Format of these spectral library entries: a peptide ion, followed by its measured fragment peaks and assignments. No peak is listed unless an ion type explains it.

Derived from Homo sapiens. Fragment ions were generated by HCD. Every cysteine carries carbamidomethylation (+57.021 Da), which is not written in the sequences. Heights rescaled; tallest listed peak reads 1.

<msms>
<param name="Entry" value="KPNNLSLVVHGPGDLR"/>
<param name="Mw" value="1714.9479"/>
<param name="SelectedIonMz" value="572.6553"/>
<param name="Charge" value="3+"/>
<x>110.071 175.119 195.087 212.103 226.155 228.134 288.202 326.145 327.129 376.195 425.729 439.229 529.957 551.821 557.303 566.982 575.321 580.332 614.325 654.356 706.374 714.882 745.907 751.384 767.440 794.432 849.484 850.450 866.509 948.552 949.512 965.577 1149.636</x>
<i>0.511 0.081 0.060 0.046 0.054 0.041 1.000 0.065 0.049 0.380 0.060 0.042 0.100 0.109 0.267 0.109 0.040 0.107 0.750 0.054 0.050 0.355 0.070 0.430 0.204 0.158 0.042 0.127 0.263 0.046 0.042 0.327 0.048</i>
<annotation>"imm H" "y1" "int HG" "int PN" "b2" "int NL" "y2" "int PNN" "int GPGD" "y7^2" "y8^2" "int PNNL" "y15^3" "b10^2" "y5" "p-17^3" "y11^2" "b11^2" "y6" "b6" "b14-17^2" "b14^2" "y14^2" "y7" "b7" "y15^2" "b8-17" "y8" "b8" "b9-17" "y9" "b9" "y11"</annotation>
</msms>
How sure: very strong, 99%

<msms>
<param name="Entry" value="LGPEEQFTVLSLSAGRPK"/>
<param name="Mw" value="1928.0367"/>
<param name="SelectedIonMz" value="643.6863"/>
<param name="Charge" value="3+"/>
<x>120.081 129.103 147.113 171.113 173.129 201.124 227.103 244.166 356.145 364.725 457.289 484.205 528.326 586.985 615.358 728.442 766.925 815.474 884.415 908.486 928.558 1027.628 1128.678</x>
<i>0.314 0.171 0.157 0.093 0.433 0.279 0.130 0.099 0.101 0.116 0.264 0.094 0.343 0.131 1.000 0.320 0.118 0.740 0.146 0.173 0.358 0.121 0.103</i>
<annotation>"imm F" "y1-18" "y1" "b2" "int TV-28" "int TV" "int PE" "y2" "int PEE" "y7^2" "y4" "int PEEQ" "y5" "y16^3" "y6" "y7" "y14^2" "y8" "b8-18" "y17^2" "y9" "y10" "y11"</annotation>
</msms>
How sure: very strong, 99%